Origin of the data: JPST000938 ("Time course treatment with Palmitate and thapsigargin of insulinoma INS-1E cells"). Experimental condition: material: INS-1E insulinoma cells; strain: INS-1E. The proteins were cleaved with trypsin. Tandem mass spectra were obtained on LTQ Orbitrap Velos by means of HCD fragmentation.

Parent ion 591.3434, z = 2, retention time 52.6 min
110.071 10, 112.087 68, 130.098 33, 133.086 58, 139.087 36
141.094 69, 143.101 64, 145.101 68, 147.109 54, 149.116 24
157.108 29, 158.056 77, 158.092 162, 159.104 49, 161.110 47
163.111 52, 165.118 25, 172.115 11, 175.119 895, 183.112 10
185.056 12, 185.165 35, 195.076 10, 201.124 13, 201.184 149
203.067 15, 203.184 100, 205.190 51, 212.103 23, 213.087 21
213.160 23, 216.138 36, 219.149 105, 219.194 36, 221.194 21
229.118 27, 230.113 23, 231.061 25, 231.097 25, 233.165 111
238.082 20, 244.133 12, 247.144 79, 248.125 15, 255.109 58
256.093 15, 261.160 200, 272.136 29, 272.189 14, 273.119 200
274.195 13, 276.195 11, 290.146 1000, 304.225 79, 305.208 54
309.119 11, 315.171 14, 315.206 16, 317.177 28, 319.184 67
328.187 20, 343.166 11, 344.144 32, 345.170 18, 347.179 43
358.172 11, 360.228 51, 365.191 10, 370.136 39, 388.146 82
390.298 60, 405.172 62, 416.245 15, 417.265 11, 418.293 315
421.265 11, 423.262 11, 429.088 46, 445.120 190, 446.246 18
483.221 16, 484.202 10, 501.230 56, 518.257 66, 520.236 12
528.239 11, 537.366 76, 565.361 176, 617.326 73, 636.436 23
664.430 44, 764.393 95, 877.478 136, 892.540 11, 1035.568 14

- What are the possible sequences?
  [iTRAQ8plex]-LFVLDDR
Match confidence: very strong

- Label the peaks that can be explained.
  imm. R-NH3: 112.087
y1-H2O: 157.108
y1-NH3: 158.092
y1: 175.119
VL-CO internal: 185.165
LD-CO internal: 201.124
DD-CO internal: 203.067
VL internal: 213.160
FV-CO internal: 219.149
LD internal: 229.118
DD internal: 231.061
FV internal: 247.144
y2-H2O: 272.136
y2-NH3: 273.119
y2: 290.146
intact tag: 305.208
VLD internal: 328.187
LDD internal: 344.144
FVL internal: 360.228
y3-NH3: 388.146
a1: 390.298
y3: 405.172
b1: 418.293
y4-NH3: 501.230
y4: 518.257
a2: 537.366
b2: 565.361
y5: 617.326
a3: 636.436
b3: 664.430
y6: 764.393
b5: 892.540

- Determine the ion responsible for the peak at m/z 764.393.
  The signal at m/z 764.393 corresponds to y6, namely the last 6 residues (FVLDDR), charge 1+.

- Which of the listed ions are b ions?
  b1, b2, b3 and b5.

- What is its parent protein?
  Alpha-tubulin N-acetyltransferase 1 (Atat1, Q6MG11, Rattus norvegicus), residues 104 to 110; the same sequence is also encoded elsewhere (other genes: 1).

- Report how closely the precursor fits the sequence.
  With a calculated m/z of 591.3452, the error comes to -3.1 ppm.